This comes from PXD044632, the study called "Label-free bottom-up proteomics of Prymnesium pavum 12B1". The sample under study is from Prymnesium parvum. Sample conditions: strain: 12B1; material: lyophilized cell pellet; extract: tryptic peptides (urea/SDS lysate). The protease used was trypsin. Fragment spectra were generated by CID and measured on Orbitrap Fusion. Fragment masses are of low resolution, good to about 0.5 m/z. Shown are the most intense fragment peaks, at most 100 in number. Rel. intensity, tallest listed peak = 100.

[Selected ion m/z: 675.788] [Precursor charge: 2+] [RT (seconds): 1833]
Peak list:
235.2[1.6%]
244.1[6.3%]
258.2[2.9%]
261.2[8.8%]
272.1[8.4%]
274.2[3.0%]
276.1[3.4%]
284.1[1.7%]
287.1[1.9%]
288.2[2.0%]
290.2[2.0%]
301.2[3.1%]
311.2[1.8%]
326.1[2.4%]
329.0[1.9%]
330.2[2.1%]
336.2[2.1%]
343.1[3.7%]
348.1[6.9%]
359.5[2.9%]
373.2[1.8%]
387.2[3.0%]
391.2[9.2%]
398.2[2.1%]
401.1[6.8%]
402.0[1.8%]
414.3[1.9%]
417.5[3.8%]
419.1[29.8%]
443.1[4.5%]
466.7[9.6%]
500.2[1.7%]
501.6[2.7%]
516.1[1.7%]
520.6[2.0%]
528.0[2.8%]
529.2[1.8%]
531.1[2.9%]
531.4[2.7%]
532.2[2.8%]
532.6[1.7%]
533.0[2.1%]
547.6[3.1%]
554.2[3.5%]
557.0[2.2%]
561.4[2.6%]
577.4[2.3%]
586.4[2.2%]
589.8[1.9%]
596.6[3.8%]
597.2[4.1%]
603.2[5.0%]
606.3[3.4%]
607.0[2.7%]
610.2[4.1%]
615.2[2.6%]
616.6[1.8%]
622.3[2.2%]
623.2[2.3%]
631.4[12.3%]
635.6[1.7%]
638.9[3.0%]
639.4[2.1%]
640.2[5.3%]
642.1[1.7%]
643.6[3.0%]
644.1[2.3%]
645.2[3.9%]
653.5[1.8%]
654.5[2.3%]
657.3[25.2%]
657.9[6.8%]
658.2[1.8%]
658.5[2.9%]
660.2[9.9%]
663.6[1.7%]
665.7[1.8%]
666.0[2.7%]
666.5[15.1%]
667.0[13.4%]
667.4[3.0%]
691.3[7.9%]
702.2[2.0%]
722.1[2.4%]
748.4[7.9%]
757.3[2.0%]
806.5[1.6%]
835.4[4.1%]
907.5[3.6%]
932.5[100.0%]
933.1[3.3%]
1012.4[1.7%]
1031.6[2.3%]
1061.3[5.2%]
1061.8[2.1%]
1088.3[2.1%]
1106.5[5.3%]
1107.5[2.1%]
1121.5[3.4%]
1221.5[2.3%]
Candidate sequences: {"ASMEPSGPSC[+57.0215]ATR": "99%"}
From protein: Transmembrane protein (AB1Y20_015542, A0AB34JYS9) | Residues: 351-363 | Protein's organism: Prymnesium parvum | Order not fixed by the main ion series: A1-E4, P8-A11, T12-R13
Peak assignments: 258.2 is y2-H2O, 272.1 is b3-H2O, 276.1 is y2, 330.2 is y3-NH3, 391.2 is a4, 401.1 is b4-H2O, 402.0 is b4-H2O 13C, 419.1 is b4, 466.7 is y9++, 603.2 is b6, 631.4 is y12-H2O++, 660.2 is b7, 666.5 is p-H2O++, 691.3 is y6, 748.4 is y7, 835.4 is y8, 932.5 is y9